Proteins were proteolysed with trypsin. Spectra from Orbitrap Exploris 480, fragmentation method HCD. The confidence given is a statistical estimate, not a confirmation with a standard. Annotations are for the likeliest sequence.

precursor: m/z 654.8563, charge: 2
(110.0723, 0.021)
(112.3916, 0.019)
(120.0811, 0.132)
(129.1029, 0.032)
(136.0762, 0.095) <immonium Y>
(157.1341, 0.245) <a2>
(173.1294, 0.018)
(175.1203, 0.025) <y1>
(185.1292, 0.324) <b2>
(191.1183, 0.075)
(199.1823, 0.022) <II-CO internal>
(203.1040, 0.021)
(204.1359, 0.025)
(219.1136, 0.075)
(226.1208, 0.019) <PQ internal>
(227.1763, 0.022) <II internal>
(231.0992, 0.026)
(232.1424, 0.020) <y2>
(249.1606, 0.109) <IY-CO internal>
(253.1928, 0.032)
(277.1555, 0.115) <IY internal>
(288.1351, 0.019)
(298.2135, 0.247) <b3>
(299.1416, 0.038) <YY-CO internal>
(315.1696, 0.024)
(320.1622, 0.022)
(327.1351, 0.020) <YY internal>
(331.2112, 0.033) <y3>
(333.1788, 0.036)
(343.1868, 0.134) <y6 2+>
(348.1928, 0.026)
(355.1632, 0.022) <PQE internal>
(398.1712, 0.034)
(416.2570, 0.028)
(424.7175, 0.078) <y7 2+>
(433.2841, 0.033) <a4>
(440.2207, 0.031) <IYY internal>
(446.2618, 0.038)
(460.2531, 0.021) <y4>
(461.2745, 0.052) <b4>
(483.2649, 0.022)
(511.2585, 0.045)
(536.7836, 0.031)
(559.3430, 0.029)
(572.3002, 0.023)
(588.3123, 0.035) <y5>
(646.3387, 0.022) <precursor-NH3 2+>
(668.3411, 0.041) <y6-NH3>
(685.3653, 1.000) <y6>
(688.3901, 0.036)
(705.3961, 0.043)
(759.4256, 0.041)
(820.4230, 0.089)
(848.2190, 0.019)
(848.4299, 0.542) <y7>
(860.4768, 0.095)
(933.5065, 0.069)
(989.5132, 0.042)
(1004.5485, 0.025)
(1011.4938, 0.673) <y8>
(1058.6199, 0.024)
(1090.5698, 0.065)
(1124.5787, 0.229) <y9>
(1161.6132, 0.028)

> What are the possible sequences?
AIIYYPQEVGR (very strong)

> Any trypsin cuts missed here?
Zero missed sites.

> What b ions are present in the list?
b2, b3 and b4.

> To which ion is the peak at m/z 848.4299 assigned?
The m/z 848.4299 peak is y7, meaning the last 7 residues (YPQEVGR), charge 1+.

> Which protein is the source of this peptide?
Peroxiredoxin (MMP1174, Q6LY19, Methanococcus maripaludis), residues 135 to 145.